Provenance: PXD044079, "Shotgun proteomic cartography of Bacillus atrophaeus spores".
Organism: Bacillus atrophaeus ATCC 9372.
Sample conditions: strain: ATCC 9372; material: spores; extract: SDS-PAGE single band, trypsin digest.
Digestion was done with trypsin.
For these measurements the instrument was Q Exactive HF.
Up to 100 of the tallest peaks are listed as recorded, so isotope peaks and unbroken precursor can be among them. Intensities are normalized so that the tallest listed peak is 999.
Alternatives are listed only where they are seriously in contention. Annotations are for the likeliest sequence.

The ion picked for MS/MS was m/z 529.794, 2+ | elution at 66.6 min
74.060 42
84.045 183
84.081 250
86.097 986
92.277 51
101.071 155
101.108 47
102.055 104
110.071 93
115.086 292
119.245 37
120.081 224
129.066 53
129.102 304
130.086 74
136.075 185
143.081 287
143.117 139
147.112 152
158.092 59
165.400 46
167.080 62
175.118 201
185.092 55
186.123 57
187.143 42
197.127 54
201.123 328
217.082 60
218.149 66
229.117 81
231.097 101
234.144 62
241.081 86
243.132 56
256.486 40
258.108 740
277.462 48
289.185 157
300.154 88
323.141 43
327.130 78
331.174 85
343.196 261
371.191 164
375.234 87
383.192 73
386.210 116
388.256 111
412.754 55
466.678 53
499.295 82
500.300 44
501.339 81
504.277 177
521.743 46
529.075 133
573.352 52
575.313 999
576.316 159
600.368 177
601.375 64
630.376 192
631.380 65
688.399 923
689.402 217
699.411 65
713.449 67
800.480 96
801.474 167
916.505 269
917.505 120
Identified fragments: 175.118 [y1], 375.234 [y3], 504.277 [y4], 575.313 [y5], 688.399 [y6], 801.474 [y7], 916.505 [y8], 143.081 [b2], 258.108 [b3], 371.191 [b4], 158.092 [y1-17], 115.086 [a2], 343.196 [a4], 201.123 [internal-TV], 229.117 [internal-DI], 231.097 [internal-ET], 300.154 [internal-ADI], 74.060 [imm T], 84.045 [imm E-18], 86.097 [imm L/I], 102.055 [imm E], 576.316 [y5 iso1], 689.402 [y6 iso1], 917.505 [y8 iso1]
Proposed peptides: {"AADIIAETVR": "secure, 99%"}
Mods: none
Molecular formula: C45H79N13O16
Monoisotopic mass: 1057.5768 Da
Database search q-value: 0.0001
Source protein: Glucosamine-6-phosphate deaminase (nagB, A0ABM5M1L5)
Location: 16-25
Species: Bacillus atrophaeus
Observed mass: 1057.573 Da
Another precursor seems to contribute: EEGLEIVAAK (2+), giving 147.112 [y1], 218.149 [y2], 289.185 [y3], 388.256 [y4], 501.339 [y5], 630.376 [y6], 800.480 [y8]